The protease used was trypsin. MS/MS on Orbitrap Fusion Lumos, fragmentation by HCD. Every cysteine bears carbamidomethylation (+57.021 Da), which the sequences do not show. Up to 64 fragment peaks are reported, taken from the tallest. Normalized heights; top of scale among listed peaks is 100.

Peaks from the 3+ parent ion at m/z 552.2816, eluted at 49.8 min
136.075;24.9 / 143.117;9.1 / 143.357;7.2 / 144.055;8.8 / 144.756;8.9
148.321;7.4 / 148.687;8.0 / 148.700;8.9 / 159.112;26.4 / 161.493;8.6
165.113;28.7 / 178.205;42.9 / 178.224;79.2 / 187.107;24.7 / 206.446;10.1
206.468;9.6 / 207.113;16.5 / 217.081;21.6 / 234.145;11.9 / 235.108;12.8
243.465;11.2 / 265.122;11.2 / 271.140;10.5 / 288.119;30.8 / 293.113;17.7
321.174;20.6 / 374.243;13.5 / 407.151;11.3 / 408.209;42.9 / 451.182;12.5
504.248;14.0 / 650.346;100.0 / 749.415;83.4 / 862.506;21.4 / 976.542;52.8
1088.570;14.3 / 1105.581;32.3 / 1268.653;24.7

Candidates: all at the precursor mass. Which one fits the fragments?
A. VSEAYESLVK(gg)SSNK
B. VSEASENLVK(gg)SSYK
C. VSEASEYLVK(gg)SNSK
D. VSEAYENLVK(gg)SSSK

Candidate D.

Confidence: 99%
Ions assigned: immonium Y = 136.08, a2 = 159.11, b2 = 187.11, internal AY-CO = 207.11, internal SE = 217.08, y2 = 234.15, internal AY = 235.11, internal SEA = 288.12, internal YE = 293.11, y3 = 321.17, y4 = 408.21, internal SEAY = 451.18, y5 = 650.35, y6 = 749.42, y7 = 862.51, y8 = 976.54, y9 = 1105.58, y10 = 1268.65